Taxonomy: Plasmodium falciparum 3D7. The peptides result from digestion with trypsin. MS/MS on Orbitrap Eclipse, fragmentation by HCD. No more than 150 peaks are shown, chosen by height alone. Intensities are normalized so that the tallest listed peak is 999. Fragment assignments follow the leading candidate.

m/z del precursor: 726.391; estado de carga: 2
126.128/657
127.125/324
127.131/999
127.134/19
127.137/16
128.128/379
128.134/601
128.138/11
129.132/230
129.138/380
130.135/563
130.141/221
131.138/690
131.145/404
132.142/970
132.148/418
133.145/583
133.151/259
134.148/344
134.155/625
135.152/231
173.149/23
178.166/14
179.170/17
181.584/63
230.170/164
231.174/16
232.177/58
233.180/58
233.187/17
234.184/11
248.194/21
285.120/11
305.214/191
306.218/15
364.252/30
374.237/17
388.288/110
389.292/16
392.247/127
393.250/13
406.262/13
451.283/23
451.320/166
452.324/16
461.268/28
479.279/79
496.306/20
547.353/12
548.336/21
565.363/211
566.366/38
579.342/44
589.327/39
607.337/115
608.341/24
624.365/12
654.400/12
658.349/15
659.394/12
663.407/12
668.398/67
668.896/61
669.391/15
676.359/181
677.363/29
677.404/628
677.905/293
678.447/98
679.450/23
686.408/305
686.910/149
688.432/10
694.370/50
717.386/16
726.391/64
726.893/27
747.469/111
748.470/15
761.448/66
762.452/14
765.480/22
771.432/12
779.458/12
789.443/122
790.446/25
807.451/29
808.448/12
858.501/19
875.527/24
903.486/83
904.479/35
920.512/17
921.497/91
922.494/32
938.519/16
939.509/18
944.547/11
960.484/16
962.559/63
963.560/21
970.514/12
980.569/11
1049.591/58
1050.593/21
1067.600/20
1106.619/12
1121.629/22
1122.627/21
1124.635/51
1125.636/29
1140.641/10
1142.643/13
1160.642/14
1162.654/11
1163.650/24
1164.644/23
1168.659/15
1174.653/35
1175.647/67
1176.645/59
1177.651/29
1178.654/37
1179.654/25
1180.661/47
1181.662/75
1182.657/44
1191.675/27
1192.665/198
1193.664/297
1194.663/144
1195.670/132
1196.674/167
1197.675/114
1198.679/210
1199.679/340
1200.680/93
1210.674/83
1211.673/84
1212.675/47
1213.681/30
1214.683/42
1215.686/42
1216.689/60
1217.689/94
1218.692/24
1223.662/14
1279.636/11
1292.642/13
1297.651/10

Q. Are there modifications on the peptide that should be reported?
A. Yep: a TMTpro tag on the N-terminus, phosphorylation on S4 and a TMTpro tag on K7.

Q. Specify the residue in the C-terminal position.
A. K, lysine.

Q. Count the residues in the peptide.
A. 7 residues long.

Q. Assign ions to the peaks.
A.
- 451.320: y1 +K(tmtpro)
- 565.363: y2 +N
- 678.447: y3 +I
- 392.247: b1 +(tmtpro)-S
- 479.279: b2 +S
- 607.337: b3 +Q
- 547.353: y2-H2O
- 548.336: y2-NH3
- 747.469: y4-H3PO4
- 374.237: y4-H3PO4++
- 875.527: y5-H3PO4
- 962.559: y6-H3PO4
- 461.268: b2-H2O
- 589.327: b3-H2O
- 676.359: b4-H3PO4
- 789.443: b5-H3PO4
- 903.486: b6-H3PO4
- 364.252: a1
- 451.283: a2
- 579.342: a3
- 677.404: prec-H3PO4++
- 717.386: prec-H2O++
- 726.391: prec++
- 305.214: whole tag
- 126.128: reporter ion
- 127.125: reporter ion
- 127.131: reporter ion
- 127.134: reporter ion
- 127.137: reporter ion
- 128.128: reporter ion
- 128.134: reporter ion
- 128.138: reporter ion
- 129.132: reporter ion
- 129.138: reporter ion
- 130.135: reporter ion
- 130.141: reporter ion
- 131.138: reporter ion
- 131.145: reporter ion
- 132.142: reporter ion
- 132.148: reporter ion
- 133.145: reporter ion
- 133.151: reporter ion
- 134.148: reporter ion
- 134.155: reporter ion
- 135.152: reporter ion
- 306.218: whole tag M+1
- 393.250: b1 M+1
- 452.324: y1 M+1
- 566.366: y2 M+1
- 608.341: b3 M+1
- 677.363: b4-H3PO4 M+1
- 677.905: prec-H3PO4++ M+1
- 679.450: y3 M+1
- 726.893: prec++ M+1
- 748.470: y4-H3PO4 M+1
- 790.446: b5-H3PO4 M+1
- 963.560: y6-H3PO4 M+1

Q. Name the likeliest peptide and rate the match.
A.
1. (tmtpro)-SSQS(ph)INK(tmtpro) | confident, 99%

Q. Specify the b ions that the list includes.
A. b1, b2 and b3.

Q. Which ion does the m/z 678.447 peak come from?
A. m/z 678.447 is assigned as y3, that is, the last 3 residues (INK), charge 1+.